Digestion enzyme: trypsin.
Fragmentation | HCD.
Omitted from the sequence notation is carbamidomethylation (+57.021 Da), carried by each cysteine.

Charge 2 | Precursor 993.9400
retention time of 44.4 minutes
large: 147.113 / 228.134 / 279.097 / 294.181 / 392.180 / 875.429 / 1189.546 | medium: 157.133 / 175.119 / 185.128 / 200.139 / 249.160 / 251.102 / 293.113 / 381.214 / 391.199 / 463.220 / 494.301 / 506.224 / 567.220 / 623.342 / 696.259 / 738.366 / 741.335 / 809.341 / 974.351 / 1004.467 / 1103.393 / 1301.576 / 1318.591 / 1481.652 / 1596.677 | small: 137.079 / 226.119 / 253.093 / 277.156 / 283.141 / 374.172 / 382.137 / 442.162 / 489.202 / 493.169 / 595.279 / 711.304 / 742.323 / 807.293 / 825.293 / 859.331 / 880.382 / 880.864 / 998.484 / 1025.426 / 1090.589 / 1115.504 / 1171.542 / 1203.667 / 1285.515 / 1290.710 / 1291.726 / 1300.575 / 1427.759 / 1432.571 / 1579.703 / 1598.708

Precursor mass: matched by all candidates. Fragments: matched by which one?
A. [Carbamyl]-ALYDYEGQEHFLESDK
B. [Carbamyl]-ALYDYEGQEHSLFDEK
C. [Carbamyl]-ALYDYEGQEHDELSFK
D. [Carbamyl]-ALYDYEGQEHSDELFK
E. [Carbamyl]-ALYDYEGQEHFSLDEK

C

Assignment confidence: 99%
Annotation: b2 at 228.134, int LYD at 392.180, y10 at 1189.546, y7 at 875.429, y1 at 147.113, int YD at 279.097, y2 at 294.181, y3 at 381.214, int YD-CO at 251.102, y13 at 1596.677, y12 at 1481.652, a2 at 200.139, y5 at 623.342, y6 at 738.366, y8 at 1004.467, y4 at 494.301, b4 at 506.224, y12^2+ at 741.335, y11 at 1318.591, int YE at 293.113, b3 at 391.199, y11-NH3 at 1301.576, y2-NH3 at 277.156, y11-H2O at 1300.575, int YDY at 442.162, int EHD at 382.137, y10^2+ at 595.279, y10-H2O at 1171.542, int HD at 253.093, y14^2+ at 880.382, y9-NH3 at 1115.504